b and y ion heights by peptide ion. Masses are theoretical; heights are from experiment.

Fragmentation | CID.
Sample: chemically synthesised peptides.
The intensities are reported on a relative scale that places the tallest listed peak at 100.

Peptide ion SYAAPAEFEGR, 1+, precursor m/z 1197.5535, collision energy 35
(361.1830, 4) [y3]
(393.1768, 2) [b4]
(490.2296, 6) [b5]
(508.2514, 96) [y4]
(561.2667, 3) [b6]
(637.2940, 11) [y5]
(690.3093, 8) [b7]
(708.3311, 9) [y6]
(805.3839, 100) [y7]
(837.3777, 8) [b8]
(876.4210, 60) [y8]
(947.4581, 53) [y9]
(966.4203, 7) [b9]
(1023.4418, 3) [b10]
(1110.5215, 20) [y10]

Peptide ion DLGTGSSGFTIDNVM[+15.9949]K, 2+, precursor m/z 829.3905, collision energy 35
(286.1397, 2) [b3]
(294.1482, 9) [y2]
(387.1874, 8) [b4]
(393.2166, 6) [y3]
(444.2089, 5) [b5]
(492.2469, 1) [y8++]
(507.2596, 27) [y4]
(531.2409, 6) [b6]
(564.2737, 4) [y10++]
(607.7897, 2) [y11++]
(618.2729, 8) [b7]
(622.2865, 79) [y5]
(636.3005, 5) [y12++]
(675.2944, 6) [b8]
(686.8243, 27) [y13++]
(715.3350, 100) [y14++]
(735.3705, 34) [y6]
(822.3629, 2) [b9]
(836.4182, 45) [y7]
(923.4105, 11) [b10]
(983.4866, 28) [y8]
(1036.4945, 19) [b11]
(1040.5081, 66) [y9]
(1127.5402, 52) [y10]
(1151.5215, 16) [b12]
(1214.5721, 25) [y11]
(1265.5645, 5) [b13]
(1271.5936, 47) [y12]
(1364.6328, 11) [b14]
(1372.6414, 3) [y13]
(1429.6627, 6) [y14]
(1511.6682, 9) [b15]
(1542.7468, 1) [y15]

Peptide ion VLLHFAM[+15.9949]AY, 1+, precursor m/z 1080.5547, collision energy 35
(326.2438, 1) [b3]
(400.1537, 1) [y3]
(463.3027, 10) [b4]
(471.1908, 2) [y4]
(610.3712, 28) [b5]
(618.2592, 3) [y5]
(681.4083, 34) [b6]
(755.3181, 26) [y6]
(828.4437, 38) [b7]
(868.4022, 18) [y7]
(899.4808, 100) [b8]
(981.4863, 1) [y8]

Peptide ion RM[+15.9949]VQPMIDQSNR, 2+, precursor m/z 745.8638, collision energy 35
(289.1619, 1) [y2]
(304.1438, 1) [b2]
(366.6854, 1) [y6++]
(376.1939, 1) [y3]
(380.1856, 1) [b6++]
(403.2122, 1) [b3]
(432.2056, 1) [y7++]
(480.7320, 1) [y8++]
(494.2411, 1) [b8++]
(504.2525, 100) [y4]
(531.2708, 6) [b4]
(544.7613, 1) [y9++]
(558.2704, 1) [b9++]
(594.2955, 1) [y10++]
(619.2794, 3) [y5]
(628.3235, 1) [b5]
(658.8079, 1) [b11++]
(667.8132, 2) [y11++]
(732.3635, 1) [y6]
(759.3640, 1) [b6]
(863.4040, 1) [y7]
(872.4481, 6) [b7]
(960.4567, 8) [y8]
(987.4750, 58) [b8]
(1088.5153, 2) [y9]
(1115.5336, 2) [b9]
(1187.5837, 3) [y10]
(1202.5657, 1) [b10]
(1316.6085, 3) [b11]
(1334.6191, 5) [y11]

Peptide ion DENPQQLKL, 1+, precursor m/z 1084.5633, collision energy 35
(359.1198, 4) [b3]
(373.2809, 1) [y3]
(456.1725, 2) [b4]
(501.3395, 8) [y4]
(584.2311, 8) [b5]
(629.3981, 3) [y5]
(712.2897, 29) [b6]
(726.4509, 57) [y6]
(825.3737, 100) [b7]
(840.4938, 47) [y7]
(953.4687, 3) [b8]
(969.5364, 40) [y8]

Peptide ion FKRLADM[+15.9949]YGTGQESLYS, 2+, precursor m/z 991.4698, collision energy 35
(382.1973, 1) [y3]
(432.2718, 5) [b3]
(469.2293, 1) [y4]
(521.2629, 2) [b8++]
(545.3558, 3) [b4]
(598.2719, 15) [y5]
(600.2975, 4) [b10++]
(616.3929, 9) [b5]
(692.8375, 4) [b12++]
(726.3304, 3) [y6]
(731.4199, 74) [b6]
(757.3588, 27) [b13++]
(783.3519, 11) [y7]
(800.8749, 11) [b14++]
(853.8881, 9) [y15++]
(857.4169, 42) [b15++]
(878.4553, 26) [b7]
(884.3996, 19) [y8]
(917.9356, 11) [y16++]
(938.9485, 100) [b16++]
(941.4211, 16) [y9]
(1041.5186, 13) [b8]
(1098.5400, 6) [b9]
(1104.4844, 6) [y10]
(1199.5878, 8) [b10]
(1251.5198, 26) [y11]
(1256.6093, 5) [b11]
(1366.5468, 3) [y12]
(1384.6678, 12) [b12]
(1437.5839, 1) [y13]
(1513.7104, 6) [b13]
(1550.6680, 4) [y14]
(1600.7424, 1) [b14]
(1706.7690, 3) [y15]

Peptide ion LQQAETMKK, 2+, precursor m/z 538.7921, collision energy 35
(242.1499, 35) [b2]
(354.1915, 2) [y6++]
(370.2085, 7) [b3]
(406.2483, 6) [y3]
(441.2456, 4) [b4]
(482.2500, 11) [y8++]
(507.2959, 35) [y4]
(570.2882, 6) [b5]
(636.3385, 14) [y5]
(671.3359, 5) [b6]
(707.3756, 37) [y6]
(802.3763, 13) [b7]
(835.4342, 100) [y7]
(930.4713, 4) [b8]